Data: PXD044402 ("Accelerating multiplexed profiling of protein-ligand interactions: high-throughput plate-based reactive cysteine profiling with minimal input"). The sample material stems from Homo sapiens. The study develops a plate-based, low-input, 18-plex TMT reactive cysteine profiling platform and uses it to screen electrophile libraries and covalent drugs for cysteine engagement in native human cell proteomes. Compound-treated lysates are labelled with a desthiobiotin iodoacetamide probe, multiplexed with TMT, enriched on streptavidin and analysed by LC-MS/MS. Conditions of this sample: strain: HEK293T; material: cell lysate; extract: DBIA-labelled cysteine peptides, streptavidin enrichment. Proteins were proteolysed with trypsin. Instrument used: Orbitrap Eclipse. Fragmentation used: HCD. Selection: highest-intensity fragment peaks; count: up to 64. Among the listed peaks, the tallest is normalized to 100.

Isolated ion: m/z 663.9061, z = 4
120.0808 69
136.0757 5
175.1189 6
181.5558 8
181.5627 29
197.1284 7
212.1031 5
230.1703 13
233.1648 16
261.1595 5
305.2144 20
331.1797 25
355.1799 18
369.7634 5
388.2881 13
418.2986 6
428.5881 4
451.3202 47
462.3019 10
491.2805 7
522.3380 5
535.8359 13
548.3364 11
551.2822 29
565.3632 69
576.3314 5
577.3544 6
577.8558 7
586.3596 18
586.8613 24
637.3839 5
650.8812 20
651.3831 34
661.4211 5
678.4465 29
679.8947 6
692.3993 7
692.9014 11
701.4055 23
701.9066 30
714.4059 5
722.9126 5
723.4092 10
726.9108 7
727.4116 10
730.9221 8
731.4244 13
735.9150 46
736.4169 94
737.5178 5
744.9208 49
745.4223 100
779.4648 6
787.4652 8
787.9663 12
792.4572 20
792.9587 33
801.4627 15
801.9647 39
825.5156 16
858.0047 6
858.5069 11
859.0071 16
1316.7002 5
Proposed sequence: (+304.21)-K(+304.21)WFTETSIILFLNK(+304.21) 99%
Formula: C109[13C]21H205N21[15N]6O30 | Calculated monoisotopic mass: 2651.5872 Da | Explained intensity: 54% | Bond coverage: 13 of 13 | From protein: Guanine nucleotide-binding protein G(i) subunit alpha-3 (GNAI3, P08754) | Residues: 257-270 | Protein's organism: Homo sapiens | Neutral mass: 2651.595 Da
Ions assigned: [(120.08, "F immonium"), (233.16, "internal LF-28"), (261.16, "internal LF"), (305.21, "tag ion"), (451.32, "y1"), (462.30, "b2^2"), (535.84, "b3^2"), (548.34, "y2-17"), (565.36, "y2"), (577.35, "b4-18^2"), (577.86, "b4-18^2+i"), (586.36, "b4^2"), (586.86, "b4^2+i"), (650.88, "b5^2"), (661.42, "y3-17"), (678.45, "y3"), (692.40, "b6-18^2"), (692.90, "b6-18^2+i"), (701.41, "b6^2"), (701.91, "b6^2+i"), (735.92, "b7-18^2"), (737.52, "b1"), (744.92, "b7^2"), (792.46, "b8-18^2"), (792.96, "b8-18^2+i"), (801.46, "b8^2"), (825.52, "y4"), (858.00, "b9^2"), (858.51, "b9^2+i"), (859.01, "b9^2+2i")]